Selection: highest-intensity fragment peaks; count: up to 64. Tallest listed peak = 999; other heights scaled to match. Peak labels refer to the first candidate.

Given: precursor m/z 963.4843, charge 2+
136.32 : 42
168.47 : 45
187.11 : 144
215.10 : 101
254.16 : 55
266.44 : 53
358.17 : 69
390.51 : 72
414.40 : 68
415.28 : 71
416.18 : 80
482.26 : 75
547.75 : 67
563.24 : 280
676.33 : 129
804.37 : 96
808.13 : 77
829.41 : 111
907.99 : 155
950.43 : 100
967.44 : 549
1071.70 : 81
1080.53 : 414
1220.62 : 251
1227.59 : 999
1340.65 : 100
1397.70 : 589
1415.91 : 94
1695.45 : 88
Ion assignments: y_4 563.24; y_5 676.33; y_6 804.37; y_7 967.44; y_8 1080.53; y_9 1227.59; y_10 1340.65; y_11 1397.70; b_2 215.10; b_4 416.18; b_8-NH3 829.41; a_2 187.11
Hits:
1. DVSNLGIFIYQLC[+57.0215]NNR | 0.99
Modified residues: carbamidomethylation on C13 | Calculated mass: 1924.9465 Da | Backbone bonds with an ion: 10 of 15 | Precursor neutral mass: 1924.954 Da | Residues the ladder does not order: D1-V2, S3-N4, C13-R16

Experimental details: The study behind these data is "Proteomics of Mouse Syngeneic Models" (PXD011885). Derived from Mus musculus. Experimental condition: strain: EL4; tumor type: T cell lymphoma; extract: membrane-enriched fraction. Proteins were subjected to digestion with trypsin. Spectra were recorded on Q Exactive using HCD fragmentation.